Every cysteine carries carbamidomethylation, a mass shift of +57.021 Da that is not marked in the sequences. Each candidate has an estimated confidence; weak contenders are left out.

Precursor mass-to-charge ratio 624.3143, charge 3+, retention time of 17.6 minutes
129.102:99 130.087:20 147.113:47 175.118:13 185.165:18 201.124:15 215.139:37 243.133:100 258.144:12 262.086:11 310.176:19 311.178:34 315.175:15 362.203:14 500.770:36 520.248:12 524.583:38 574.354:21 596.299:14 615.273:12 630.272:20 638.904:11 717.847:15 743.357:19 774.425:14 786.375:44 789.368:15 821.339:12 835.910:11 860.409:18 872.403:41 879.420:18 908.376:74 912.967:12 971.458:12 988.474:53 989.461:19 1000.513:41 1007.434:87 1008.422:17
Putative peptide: LSVHNEERESSLQSQK (90%)
Modifications: none; Molecular formula: C76H127N25O30; Explained intensity: 30%; Bond coverage: 7 of 15; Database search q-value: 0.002; Source protein: Protein hook (A0A7M7M6L3); Location: 551-566; Measured neutral mass: 1869.921 Da; Order not shown by the fragments: N5-E6, E7-Q13, S14-Q15
Explained peaks:
* 129.102 = y1-H2O
* 130.087 = y1-NH3
* 147.113 = y1
* 201.124 = b2
* 258.144 = y2-NH3
* 362.203 = y3
* 524.583 = y13+++
* 596.299 = y10++
* 717.847 = y12++
* 786.375 = y13++
* 835.910 = y14++
* 879.420 = y15++

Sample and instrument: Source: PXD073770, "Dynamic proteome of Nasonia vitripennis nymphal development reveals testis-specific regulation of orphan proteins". Sampled organism(s): Nasonia vitripennis. The sample was digested using trypsin. MS/MS acquired on Q Exactive HF.